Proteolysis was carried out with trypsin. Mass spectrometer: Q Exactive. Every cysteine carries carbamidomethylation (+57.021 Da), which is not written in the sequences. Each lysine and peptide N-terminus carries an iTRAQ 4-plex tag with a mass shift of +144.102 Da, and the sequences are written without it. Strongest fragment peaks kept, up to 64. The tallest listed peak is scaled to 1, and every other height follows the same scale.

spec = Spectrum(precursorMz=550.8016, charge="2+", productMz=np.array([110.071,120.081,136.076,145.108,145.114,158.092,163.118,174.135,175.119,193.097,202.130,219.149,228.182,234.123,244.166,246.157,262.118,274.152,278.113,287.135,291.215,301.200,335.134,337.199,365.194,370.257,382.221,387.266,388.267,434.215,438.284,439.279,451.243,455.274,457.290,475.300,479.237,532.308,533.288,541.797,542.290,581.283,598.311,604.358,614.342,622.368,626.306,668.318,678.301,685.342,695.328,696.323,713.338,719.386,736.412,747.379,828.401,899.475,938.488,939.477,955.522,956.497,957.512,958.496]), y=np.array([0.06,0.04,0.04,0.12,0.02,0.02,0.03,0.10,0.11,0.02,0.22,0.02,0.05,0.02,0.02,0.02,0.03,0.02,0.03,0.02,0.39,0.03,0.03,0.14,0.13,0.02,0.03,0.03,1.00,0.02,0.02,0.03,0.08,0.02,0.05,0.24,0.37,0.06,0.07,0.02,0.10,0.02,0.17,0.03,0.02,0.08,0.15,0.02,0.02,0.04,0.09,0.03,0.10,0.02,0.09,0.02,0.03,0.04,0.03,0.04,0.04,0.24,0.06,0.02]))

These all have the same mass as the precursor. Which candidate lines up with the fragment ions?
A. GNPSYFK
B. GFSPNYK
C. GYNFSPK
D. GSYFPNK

C, which is GYNFSPK. Per candidate, the matched b and y ions number 4 for A, 4 for B, 11 for C and 3 for D.

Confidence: 0.99
Peak assignments:
* 291.215 = y1
* 388.267 = y2
* 475.300 = y3
* 622.368 = y4
* 736.412 = y5
* 899.475 = y6
* 202.130 = b1
* 365.194 = b2
* 479.237 = b3
* 626.306 = b4
* 713.338 = b5
* 370.257 = y2-H2O
* 457.290 = y3-H2O
* 604.358 = y4-H2O
* 719.386 = y5-NH3
* 695.328 = b5-H2O
* 174.135 = a1
* 337.199 = a2
* 451.243 = a3
* 598.311 = a4
* 685.342 = a5
* 541.797 = precursor-H2O²⁺
* 542.290 = precursor-NH3²⁺
* 234.123 = NF-CO internal
* 262.118 = NF internal
* 278.113 = YN internal
* 120.081 = Imm-F
* 136.076 = Imm-Y
* 145.108 = whole tag